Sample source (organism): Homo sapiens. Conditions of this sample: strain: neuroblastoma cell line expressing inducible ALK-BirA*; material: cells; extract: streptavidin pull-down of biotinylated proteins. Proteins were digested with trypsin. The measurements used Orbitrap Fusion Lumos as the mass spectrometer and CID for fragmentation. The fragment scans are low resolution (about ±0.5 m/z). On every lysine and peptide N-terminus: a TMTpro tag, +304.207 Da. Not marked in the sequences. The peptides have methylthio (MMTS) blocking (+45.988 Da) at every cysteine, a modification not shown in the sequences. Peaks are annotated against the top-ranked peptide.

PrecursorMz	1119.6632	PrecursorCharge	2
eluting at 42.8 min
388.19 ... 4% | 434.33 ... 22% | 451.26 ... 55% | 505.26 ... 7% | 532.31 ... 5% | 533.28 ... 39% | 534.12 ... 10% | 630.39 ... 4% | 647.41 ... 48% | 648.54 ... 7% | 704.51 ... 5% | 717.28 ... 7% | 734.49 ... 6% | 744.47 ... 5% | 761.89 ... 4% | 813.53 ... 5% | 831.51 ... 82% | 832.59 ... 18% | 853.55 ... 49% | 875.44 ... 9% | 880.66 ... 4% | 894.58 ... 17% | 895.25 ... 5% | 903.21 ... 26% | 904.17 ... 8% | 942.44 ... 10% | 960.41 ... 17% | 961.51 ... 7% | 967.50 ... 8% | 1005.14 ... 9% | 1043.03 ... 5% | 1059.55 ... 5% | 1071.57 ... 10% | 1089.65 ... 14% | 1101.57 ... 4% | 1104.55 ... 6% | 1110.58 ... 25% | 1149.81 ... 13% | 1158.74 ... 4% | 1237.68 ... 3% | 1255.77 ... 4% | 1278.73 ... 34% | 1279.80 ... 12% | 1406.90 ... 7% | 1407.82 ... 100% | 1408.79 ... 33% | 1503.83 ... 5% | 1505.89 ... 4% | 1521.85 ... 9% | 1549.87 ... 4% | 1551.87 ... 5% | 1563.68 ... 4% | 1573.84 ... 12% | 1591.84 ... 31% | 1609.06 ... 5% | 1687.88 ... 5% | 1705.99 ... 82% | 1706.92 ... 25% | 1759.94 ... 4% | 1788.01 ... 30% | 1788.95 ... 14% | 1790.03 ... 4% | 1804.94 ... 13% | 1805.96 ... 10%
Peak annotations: 451.26 (y1 +K), 647.41 (y3 +PV), 734.49 (y4 +S), 831.51 (y5 +P), 960.41 (y6 +E), 1089.65 (y7 +E), 1521.85 (y8 +K), 1609.06 (y9 +S), 1705.99 (y10 +P), 853.55 (y10++), 1804.94 (y11 +V), 903.21 (y11++), 434.33 (b1 +E), 533.28 (b2 +V), 1149.81 (b5 +PSK), 1278.73 (b6 +E), 1407.82 (b7 +E), 704.51 (b7++), 1591.84 (b9 +PS), 1788.01 (b11 +PV), 532.31 (y2-H2O), 813.53 (y5-H2O), 942.44 (y6-H2O), 1071.57 (y7-H2O), 1503.83 (y8-H2O), 1687.88 (y10-H2O), 1573.84 (b9-H2O), 505.26 (a2), 1759.94 (a11), 1110.58 (prec-H2O++), 534.12 (b2 isotope), 648.54 (y3 isotope), 832.59 (y5 isotope), 961.51 (y6 isotope), 1279.80 (b6 isotope), 1408.79 (b7 isotope), 1706.92 (y10 isotope), 1788.95 (b11 isotope), 1805.96 (y11 isotope)
Call: EVPSKEEPSPVK
Est. probability: 99%
Modified residues: only the fixed ones
Chemical formula: C82[13C]21H171N17[15N]6O30
Precursor mass error: +1.3 ppm
Explained intensity: 86%
Bond coverage: 10 of 11
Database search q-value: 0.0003
Taxon: Homo sapiens
Neutral mass: 2237.312 Da
Residues the ladder does not order: P10-V11